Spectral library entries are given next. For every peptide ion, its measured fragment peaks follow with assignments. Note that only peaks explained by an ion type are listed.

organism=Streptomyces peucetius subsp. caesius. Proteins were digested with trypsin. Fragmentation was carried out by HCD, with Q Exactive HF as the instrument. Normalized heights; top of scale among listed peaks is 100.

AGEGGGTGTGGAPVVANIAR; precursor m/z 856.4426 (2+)
Masse 158.093, Int. 5 y_1-NH3
Masse 175.119, Int. 28 y_1
Masse 246.156, Int. 7 y_2
Masse 315.129, Int. 5 b_4
Masse 473.289, Int. 9 y_4
Masse 512.211, Int. 9 b_7-H2O
Masse 544.321, Int. 21 y_5
Masse 569.228, Int. 7 b_8-H2O
Masse 643.388, Int. 17 y_6
Masse 670.272, Int. 6 b_9-H2O
Masse 812.420, Int. 9 y_19-NH3++
Masse 839.513, Int. 100 y_8
Masse 910.548, Int. 13 y_9
Masse 967.571, Int. 22 y_10
Masse 1024.594, Int. 56 y_11
Masse 1125.642, Int. 19 y_12
Masse 1182.663, Int. 37 y_13
Masse 1283.698, Int. 12 y_14
Masse 1340.722, Int. 6 y_15
Reliability: very strong, 99%

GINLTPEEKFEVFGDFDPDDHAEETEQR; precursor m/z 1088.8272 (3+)
Masse 227.103, Int. 9 PE internal
Masse 228.134, Int. 21 IN internal
Masse 253.092, Int. 6 DH internal
Masse 285.156, Int. 79 b_3
Masse 303.177, Int. 32 y_2
Masse 311.170, Int. 5 NLT-H2O internal
Masse 328.114, Int. 6 DPD internal
Masse 329.181, Int. 12 NLT internal
Masse 356.145, Int. 15 PEE internal
Masse 370.245, Int. 15 a_4
Masse 398.239, Int. 14 b_4
Masse 465.174, Int. 7 PDDH internal
Masse 471.293, Int. 9 a_5
Masse 482.264, Int. 11 b_5-NH3
Masse 484.241, Int. 17 PEEK internal
Masse 499.287, Int. 24 b_5
Masse 500.223, Int. 13 y_8++
Masse 533.267, Int. 19 y_4
Masse 536.211, Int. 5 PDDHA internal
Masse 557.743, Int. 14 y_9++
Masse 631.309, Int. 6 PEEKF internal
Masse 654.775, Int. 10 y_11-H2O++
Masse 662.312, Int. 17 y_5
Masse 663.782, Int. 75 y_11++
Masse 760.350, Int. 11 PEEKFE internal
Masse 791.352, Int. 22 y_6
Masse 862.392, Int. 40 y_7
Masse 880.852, Int. 5 y_15++
Masse 954.385, Int. 5 y_16++
Masse 954.884, Int. 7 y_16++ M+1
Masse 999.448, Int. 44 y_8
Masse 1114.475, Int. 19 y_9
Masse 1141.974, Int. 5 y_19++
Masse 1229.490, Int. 5 y_10
Masse 1308.547, Int. 7 y_11-H2O
Masse 1326.558, Int. 100 y_11
Masse 1383.605, Int. 19 y_23++
Masse 1434.109, Int. 8 y_24++
Masse 1588.634, Int. 10 y_13
Masse 1760.722, Int. 14 y_15
Masse 1907.756, Int. 11 y_16
Masse 1938.897, Int. 7 b_17
Masse 1939.887, Int. 12 b_17 M+1
Reliability: very strong, 99%